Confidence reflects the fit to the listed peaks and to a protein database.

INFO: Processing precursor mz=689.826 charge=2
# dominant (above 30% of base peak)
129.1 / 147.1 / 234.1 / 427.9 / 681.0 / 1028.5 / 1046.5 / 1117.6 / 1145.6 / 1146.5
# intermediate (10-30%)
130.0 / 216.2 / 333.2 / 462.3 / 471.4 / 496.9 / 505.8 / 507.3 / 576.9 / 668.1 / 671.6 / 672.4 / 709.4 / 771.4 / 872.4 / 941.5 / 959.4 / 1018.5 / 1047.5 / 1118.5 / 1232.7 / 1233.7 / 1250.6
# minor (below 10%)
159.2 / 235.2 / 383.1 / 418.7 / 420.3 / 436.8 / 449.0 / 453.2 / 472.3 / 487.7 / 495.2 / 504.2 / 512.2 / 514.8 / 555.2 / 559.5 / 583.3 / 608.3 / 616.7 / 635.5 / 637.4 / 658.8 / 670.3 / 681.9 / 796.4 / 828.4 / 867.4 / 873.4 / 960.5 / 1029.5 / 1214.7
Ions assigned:
mz,ion
147.1,y1 +K
234.1,y2 +S
333.2,y3 +V
420.3,y4 +S
507.3,y5 +S
608.3,y6 +T
709.4,y7 +T
796.4,y8 +S
867.4,y9 +A
576.9,y11++ +RE
383.1,b3 +(-17.03)-QDR
512.2,b4 +E
583.3,b5 +A
670.3,b6 +S
771.4,b7 +T
872.4,b8 +T
436.8,b8++
959.4,b9 +S
1046.5,b10 +S
1145.6,b11 +V
1232.7,b12 +S
129.1,y1-H2O
216.2,y2-H2O
1250.6,y12-NH3
495.2,b4-NH3
941.5,b9-H2O
1028.5,b10-H2O
1214.7,b12-H2O
555.2,a5
1117.6,a11
681.0,parent-H2O++
873.4,b8 isotope
960.5,b9 isotope
1047.5,b10 isotope
1146.5,b11 isotope
1233.7,b12 isotope
Call: (-17.03)-QDREASTTSSVSK - very strong, 99%
Modified residues: cyclisation to pyroglutamate on the N-terminus
Formula: C54H91N17O25
Theoretical neutral mass: 1377.6372 Da
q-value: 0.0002
Source protein: Cell division protein FtsA (ftsA, B8I3X8)
Residues: 374-386
Species: Ruminiclostridium cellulolyticum
Stretches of unproven order: Q1-D2

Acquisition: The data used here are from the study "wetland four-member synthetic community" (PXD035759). Digestion was done with trypsin. Fragmentation was carried out by HCD, with LTQ Orbitrap Elite as the instrument. Low-resolution MS/MS; allow 0.5 m/z on fragment masses.